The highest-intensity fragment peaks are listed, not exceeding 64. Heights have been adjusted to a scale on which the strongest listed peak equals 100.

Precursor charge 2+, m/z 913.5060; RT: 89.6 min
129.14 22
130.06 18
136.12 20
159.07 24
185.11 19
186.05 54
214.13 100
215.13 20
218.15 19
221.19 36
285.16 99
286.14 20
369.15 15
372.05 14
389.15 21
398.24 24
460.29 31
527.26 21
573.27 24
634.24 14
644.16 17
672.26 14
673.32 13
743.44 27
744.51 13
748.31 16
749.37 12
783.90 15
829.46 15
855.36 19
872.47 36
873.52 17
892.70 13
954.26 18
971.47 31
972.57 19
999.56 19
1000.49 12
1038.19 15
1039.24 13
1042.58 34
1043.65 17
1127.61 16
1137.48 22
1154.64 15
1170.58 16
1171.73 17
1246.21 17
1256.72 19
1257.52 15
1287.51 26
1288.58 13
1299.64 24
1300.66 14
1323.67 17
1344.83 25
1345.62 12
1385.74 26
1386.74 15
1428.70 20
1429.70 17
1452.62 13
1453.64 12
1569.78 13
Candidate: NVALEEQAVEAVLAK(carb)AK - 90%
Formula: C79H136N22O27
Calculated mass: 1824.9945 Da
Intensity explained: 55%
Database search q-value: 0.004
Precursor neutral mass: 1824.997 Da
Labelled peaks:
214.13 b2+
285.16 b3+
186.05 a2+
872.47 y8+
1042.58 y10+
460.29 y4+
971.47 y9+
743.44 y7+
573.27 y5+
398.24 b4+
1299.64 y12+
1137.48 b11-NH3+
129.14 y1-H2O+
389.15 y3+
527.26 b5+
1428.70 y13+
855.36 b8+
972.57 y9+ 13C
218.15 y2+
873.52 y8+ 13C
1429.70 y13+ 13C
1043.65 y10+ 13C
1170.58 y11+
1154.64 b11+
672.26 y6+
1300.66 y12+ 13C
744.51 y7+ 13C

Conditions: The proteins underwent trypsin digestion. The instrument in this experiment was Orbitrap Fusion; ions were fragmented by HCD. Fragments were measured at unit resolution, so match them within 0.5 m/z.